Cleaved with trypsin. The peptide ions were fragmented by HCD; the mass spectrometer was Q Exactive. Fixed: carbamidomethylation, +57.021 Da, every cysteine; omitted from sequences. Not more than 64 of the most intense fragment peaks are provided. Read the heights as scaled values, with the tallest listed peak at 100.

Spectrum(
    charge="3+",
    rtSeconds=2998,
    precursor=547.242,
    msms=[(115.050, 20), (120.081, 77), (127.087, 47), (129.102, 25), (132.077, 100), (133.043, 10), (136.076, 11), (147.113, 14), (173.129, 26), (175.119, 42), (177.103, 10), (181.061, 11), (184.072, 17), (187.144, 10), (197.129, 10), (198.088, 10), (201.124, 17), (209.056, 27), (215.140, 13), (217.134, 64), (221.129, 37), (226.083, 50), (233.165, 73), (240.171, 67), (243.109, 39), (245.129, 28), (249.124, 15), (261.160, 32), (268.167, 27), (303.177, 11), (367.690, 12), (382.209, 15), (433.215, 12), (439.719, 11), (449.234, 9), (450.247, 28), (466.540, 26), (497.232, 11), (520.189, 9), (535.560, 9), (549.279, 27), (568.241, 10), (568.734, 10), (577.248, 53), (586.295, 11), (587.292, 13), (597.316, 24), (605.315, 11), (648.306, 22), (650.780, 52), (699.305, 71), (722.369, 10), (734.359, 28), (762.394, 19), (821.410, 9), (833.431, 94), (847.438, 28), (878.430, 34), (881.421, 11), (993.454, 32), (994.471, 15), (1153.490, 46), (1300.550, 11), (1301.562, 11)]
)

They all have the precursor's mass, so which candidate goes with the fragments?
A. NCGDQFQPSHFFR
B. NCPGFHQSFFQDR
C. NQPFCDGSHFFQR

C: NQPFCDGSHFFQR. Series b and y, matched ions: 1 for A, 1 for B and 16 for C.

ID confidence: 99%
Explained peaks: imm F (120.081), y11 2+ (699.305), y9 2+ (577.248), y10 2+ (650.780), b2-NH3 (226.083), y9 (1153.490), y1 (175.119), b2 (243.109), y7 (878.430), y8 (993.454), y3 (450.247), y11 3+ (466.540), y4 (597.316), y3-NH3 (433.215), y5 2+ (367.690), y8 2+ (497.232), y2 (303.177), y7 2+ (439.719), y10 M+1 (1301.562), y10 (1300.550), y9-H2O 2+ (568.241), y9-NH3 2+ (568.734), imm C(cam) (133.043), y6 (821.410), internal PFCD (520.189)